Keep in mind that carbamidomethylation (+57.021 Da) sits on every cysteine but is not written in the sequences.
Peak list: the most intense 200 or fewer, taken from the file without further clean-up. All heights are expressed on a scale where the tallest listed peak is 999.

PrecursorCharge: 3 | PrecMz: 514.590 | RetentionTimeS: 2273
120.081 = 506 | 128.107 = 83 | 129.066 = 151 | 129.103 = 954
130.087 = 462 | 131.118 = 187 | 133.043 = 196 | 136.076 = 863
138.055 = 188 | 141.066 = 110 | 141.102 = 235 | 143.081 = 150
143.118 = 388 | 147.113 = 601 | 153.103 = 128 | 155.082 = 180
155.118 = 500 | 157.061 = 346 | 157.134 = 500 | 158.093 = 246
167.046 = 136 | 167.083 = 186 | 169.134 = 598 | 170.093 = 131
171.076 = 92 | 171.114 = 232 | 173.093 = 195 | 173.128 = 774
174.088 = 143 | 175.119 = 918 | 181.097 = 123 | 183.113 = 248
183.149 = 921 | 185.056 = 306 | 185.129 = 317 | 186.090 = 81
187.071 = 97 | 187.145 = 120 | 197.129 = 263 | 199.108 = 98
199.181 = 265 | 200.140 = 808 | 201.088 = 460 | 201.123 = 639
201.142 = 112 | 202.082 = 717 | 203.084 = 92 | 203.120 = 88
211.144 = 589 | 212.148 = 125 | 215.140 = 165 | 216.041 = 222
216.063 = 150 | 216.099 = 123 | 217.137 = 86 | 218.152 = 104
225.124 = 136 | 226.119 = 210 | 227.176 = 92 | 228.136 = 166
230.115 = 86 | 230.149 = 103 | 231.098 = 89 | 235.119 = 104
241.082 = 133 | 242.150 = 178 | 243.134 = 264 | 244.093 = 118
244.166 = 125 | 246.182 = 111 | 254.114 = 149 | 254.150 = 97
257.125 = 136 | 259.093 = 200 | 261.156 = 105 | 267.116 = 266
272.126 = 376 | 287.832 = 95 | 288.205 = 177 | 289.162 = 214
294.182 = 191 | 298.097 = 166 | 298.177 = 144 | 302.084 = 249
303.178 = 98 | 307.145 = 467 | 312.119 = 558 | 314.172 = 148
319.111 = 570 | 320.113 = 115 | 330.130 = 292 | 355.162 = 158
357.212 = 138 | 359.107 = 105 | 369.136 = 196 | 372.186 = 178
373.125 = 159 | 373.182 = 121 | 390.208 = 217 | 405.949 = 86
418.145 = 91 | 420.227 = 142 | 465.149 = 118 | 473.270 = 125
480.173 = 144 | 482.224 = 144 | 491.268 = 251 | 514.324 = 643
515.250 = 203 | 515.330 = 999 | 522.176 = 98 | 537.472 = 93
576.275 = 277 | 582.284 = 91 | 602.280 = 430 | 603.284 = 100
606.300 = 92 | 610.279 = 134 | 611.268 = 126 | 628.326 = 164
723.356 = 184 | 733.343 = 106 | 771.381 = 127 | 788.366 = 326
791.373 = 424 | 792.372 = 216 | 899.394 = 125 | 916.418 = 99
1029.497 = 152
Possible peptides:
1. SNTPLLQCHALCK: 90%
PTMs: only the fixed ones
Elemental formula: C64H108N20O20S2
Cleavages seen: 9 of 12
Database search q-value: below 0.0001
Protein: Lipoprotein-releasing system ATP-binding protein LolD (lolD, B4EVF3)
Location: 2-14
Assignments: 147.113 y1, 307.145 y2, 420.227 y3, 491.268 y4, 628.326 y5, 788.366 y6, 916.418 y7, 1029.497 y8, 202.082 b2, 129.103 y1-H2O, 130.087 y1-NH3, 899.394 y7-NH3, 185.056 b2-NH3, 174.088 a2, 771.381 prec 2+, 133.043 immonium C(cam), 203.084 b2 isotope

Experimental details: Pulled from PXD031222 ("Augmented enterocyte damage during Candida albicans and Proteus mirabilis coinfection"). Organisms in this study: Candida albicans and Proteus mirabilis HI4320. Sample details: strain: HI4320; medium: KBM cell culture medium; treatment: none (unconditioned medium); time: 5 h. Proteins were digested with trypsin. Run on Q Exactive HF.